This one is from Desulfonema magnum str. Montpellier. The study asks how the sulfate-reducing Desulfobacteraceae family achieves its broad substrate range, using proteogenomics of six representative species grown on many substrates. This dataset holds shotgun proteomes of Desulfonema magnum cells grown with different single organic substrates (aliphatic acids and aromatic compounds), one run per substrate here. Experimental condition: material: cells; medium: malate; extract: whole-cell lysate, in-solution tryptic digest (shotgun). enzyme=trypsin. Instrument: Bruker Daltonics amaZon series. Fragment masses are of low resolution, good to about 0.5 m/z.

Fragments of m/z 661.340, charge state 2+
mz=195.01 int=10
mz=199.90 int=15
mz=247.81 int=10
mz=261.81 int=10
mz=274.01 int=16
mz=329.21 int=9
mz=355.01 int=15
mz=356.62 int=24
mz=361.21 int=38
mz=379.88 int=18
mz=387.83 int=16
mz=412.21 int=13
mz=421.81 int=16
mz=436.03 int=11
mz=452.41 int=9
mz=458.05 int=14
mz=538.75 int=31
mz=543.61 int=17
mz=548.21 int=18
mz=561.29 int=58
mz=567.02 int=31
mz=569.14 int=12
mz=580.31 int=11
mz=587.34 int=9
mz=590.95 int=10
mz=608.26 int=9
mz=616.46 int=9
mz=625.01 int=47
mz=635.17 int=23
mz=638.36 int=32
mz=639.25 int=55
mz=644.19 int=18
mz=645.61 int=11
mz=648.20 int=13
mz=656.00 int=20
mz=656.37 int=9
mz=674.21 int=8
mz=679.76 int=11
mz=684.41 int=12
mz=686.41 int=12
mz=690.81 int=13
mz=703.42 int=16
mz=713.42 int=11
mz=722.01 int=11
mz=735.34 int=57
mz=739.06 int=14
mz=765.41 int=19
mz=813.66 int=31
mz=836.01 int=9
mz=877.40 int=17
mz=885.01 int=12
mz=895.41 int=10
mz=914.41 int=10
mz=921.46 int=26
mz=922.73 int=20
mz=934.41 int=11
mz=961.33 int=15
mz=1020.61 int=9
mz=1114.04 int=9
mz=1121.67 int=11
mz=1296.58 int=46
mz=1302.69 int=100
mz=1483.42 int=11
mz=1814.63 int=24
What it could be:
* SLSLGESSAEWR [almost certain, 99%]
Chemical formula: C56H88N16O21; Matched intensity: 21%; Backbone bonds with an ion: 7 of 11; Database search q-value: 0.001; From protein: DUF1566 (dnm_076320, A0A975BU58); Position in protein: 117-128; Organism: Desulfonema magnum; Measured neutral mass: 1320.665 Da; Residues the ladder does not order: S1-L2, S3-L4, A9-E10, W11-R12
What each peak is: 561.29 -> y4, 735.34 -> y6, 361.21 -> y2, 921.46 -> y8, 961.33 -> b10, 458.05 -> b5, 648.20 -> y5, 1121.67 -> y10, 452.41 -> y8-H2O^2, 656.37 -> b7-H2O, 587.34 -> b6, 674.21 -> b7